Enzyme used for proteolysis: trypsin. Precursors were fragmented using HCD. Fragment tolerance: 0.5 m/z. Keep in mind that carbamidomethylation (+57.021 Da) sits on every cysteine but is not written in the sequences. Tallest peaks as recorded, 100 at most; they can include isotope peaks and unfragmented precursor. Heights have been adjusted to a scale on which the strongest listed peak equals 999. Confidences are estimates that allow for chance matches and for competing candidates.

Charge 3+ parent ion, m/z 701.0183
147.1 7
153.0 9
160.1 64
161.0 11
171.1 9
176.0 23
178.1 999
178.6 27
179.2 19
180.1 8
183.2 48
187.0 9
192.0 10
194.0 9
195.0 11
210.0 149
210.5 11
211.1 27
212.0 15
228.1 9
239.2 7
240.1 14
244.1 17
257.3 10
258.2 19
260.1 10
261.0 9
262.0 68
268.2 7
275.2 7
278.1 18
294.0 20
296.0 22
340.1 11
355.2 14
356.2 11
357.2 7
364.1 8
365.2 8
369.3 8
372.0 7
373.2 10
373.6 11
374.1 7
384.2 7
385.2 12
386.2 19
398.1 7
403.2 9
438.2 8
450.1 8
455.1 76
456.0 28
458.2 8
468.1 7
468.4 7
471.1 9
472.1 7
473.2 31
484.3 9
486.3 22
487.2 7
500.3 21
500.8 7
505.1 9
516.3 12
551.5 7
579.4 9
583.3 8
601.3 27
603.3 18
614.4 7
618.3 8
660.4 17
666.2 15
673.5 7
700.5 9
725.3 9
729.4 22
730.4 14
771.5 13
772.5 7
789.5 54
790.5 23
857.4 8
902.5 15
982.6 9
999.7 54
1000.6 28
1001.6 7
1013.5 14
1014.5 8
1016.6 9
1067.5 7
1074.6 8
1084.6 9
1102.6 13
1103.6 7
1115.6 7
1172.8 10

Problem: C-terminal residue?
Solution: Lysine, symbol K.

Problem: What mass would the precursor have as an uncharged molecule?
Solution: In daltons, 2100.033, from (m/z − 1.00728) × 3.

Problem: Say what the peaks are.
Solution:
b3-H2O++: 178.1
b4: 486.3
b4 M+1: 487.2
y9++: 500.3
b5: 601.3
b6: 729.4
y7: 789.5
y7 M+1: 790.5
y9: 999.7
y9 M+1: 1000.6

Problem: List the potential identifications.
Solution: {"KDEIDQQSSAPLEGSLQQK": "99%"}